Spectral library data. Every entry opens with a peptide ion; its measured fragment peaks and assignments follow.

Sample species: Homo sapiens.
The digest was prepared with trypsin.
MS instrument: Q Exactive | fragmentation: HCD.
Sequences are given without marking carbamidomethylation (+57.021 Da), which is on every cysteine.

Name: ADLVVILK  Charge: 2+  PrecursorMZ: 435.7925
70.07, 15
72.08, 19 V immonium
84.08, 13 K-NH3 immonium
86.10, 100 L/I immonium
110.07, 5
120.08, 16
127.09, 3
129.10, 25 y1-H2O
130.07, 3
130.09, 6 y1-NH3
136.08, 3
141.07, 12
143.12, 27
147.11, 17 y1
159.08, 5 a2
159.10, 5
170.06, 3
171.11, 21
171.38, 3
175.12, 10
185.17, 8
187.07, 8 b2
187.11, 39
197.13, 4
199.18, 3
201.13, 4
204.14, 9
213.16, 7
215.11, 7
229.12, 5
230.13, 4
232.14, 4
240.14, 11
254.16, 3
258.13, 8
260.20, 15 y2
272.17, 6
300.16, 4 b3
300.95, 4
307.18, 4
312.23, 9 internal-LVV
315.70, 3
317.22, 4
331.22, 10
342.20, 5
373.28, 5 y3
402.28, 5
427.26, 6 internal-DLVV
444.30, 20
472.36, 12 y4
545.34, 4
571.43, 11 y5
572.41, 4
602.39, 7
612.37, 4
628.39, 8
630.38, 17
631.39, 4
658.42, 17
684.50, 8 y6
701.41, 12
Probability correct: 0.99

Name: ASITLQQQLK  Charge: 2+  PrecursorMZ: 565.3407
84.05, 7 Q-NH3 immonium
84.08, 17 K-NH3 immonium
86.10, 100 L/I immonium
88.04, 3
101.07, 5 Q immonium
102.06, 8
104.05, 3
110.07, 16
120.08, 15
129.10, 27 y1-H2O
130.09, 17 y1-NH3
136.08, 8
147.11, 35 y1
157.14, 4
159.08, 5
171.12, 5
173.13, 3
175.12, 9
183.15, 9
185.17, 10
187.14, 3
197.06, 3
197.13, 3 internal-IT-H2O
199.11, 4
201.13, 9 internal-SI
211.15, 3
213.09, 5
213.16, 3
215.14, 7 internal-IT
229.12, 6
243.14, 4
254.15, 5 b3-H2O
260.20, 6 y2
292.14, 3
317.23, 3
352.20, 10
369.23, 10
404.26, 4
432.25, 3
488.28, 4
499.30, 3 y4-NH3
503.31, 3
507.83, 11
514.28, 6
547.29, 6
556.32, 6
560.30, 5
613.34, 6
627.35, 3 y5-NH3
640.36, 4
644.38, 5 y5
660.38, 4
673.39, 5
726.43, 5
757.46, 6 y6
801.45, 6
854.44, 5
858.52, 10 y7
870.48, 15 b8
902.51, 3
918.44, 4
930.49, 5
955.57, 7 a9
983.56, 6 b9
Probability correct: 0.99

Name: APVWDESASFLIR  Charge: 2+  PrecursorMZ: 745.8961
110.07, 21
117.10, 23
120.08, 33 F immonium
129.10, 17
136.08, 15
141.10, 31 a2
147.11, 9
159.09, 16 W immonium
169.10, 65 b2
169.13, 20
175.12, 28 y1
197.13, 18
200.14, 10
202.08, 11
211.11, 16
213.16, 10
216.10, 7
228.14, 47
229.13, 10
268.17, 29 b3
285.16, 9
286.16, 7
315.17, 14
356.24, 7
414.23, 8
426.25, 9
429.21, 8
454.25, 9 b4
498.25, 9
525.28, 7
542.30, 8
569.27, 8 b5
622.34, 25
635.39, 9 y5
706.42, 10 y6
710.38, 15 y12++
735.44, 22
736.43, 24
793.46, 28 y7
794.45, 10
848.51, 34
849.51, 49
850.50, 12
898.49, 10
906.42, 18
922.51, 36 y8
947.59, 39
948.58, 75
949.56, 25
1019.50, 16 y9-H2O
1037.54, 70 y9
1061.65, 15
1106.58, 26
1107.55, 17
1175.71, 19
1176.68, 10
1223.62, 100 y10
1224.60, 48
1225.63, 7
1261.76, 18
1262.74, 85
1264.71, 8
1322.70, 28 y11
1323.67, 19
Probability correct: 0.99

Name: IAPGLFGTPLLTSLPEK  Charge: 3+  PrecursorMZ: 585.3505
121.08, 8
129.10, 24 y1-H2O
130.07, 100 y2-NH3++
130.09, 11 y1-NH3
136.08, 53
139.15, 7
147.11, 16 y1
155.08, 16
157.13, 15 a2
159.09, 17
170.06, 20
171.11, 8
175.12, 12
183.15, 17
185.13, 15 b2
187.11, 10 y3++
191.12, 7
199.18, 8
201.12, 11
201.64, 7
211.15, 12
215.14, 20
233.17, 21
235.15, 17
243.14, 17
244.09, 7
258.15, 7 y2-H2O
261.16, 16
262.16, 7
268.17, 16 internal-PGL
276.16, 7 y2
299.18, 10
315.13, 7
333.19, 12
373.21, 39 y3
390.21, 13
413.23, 6
415.24, 10 internal-PGLF
446.28, 13
472.27, 14
486.29, 11 y4
529.30, 8
555.30, 16
556.31, 8
573.32, 21 y5
632.36, 13
674.37, 30 y6
688.39, 23
703.38, 12
704.36, 14
745.92, 15
765.44, 12
783.44, 10
784.41, 10
787.46, 22 y7
850.44, 19
851.43, 26
911.37, 11
951.49, 12
997.58, 16 y9
Probability correct: 0.99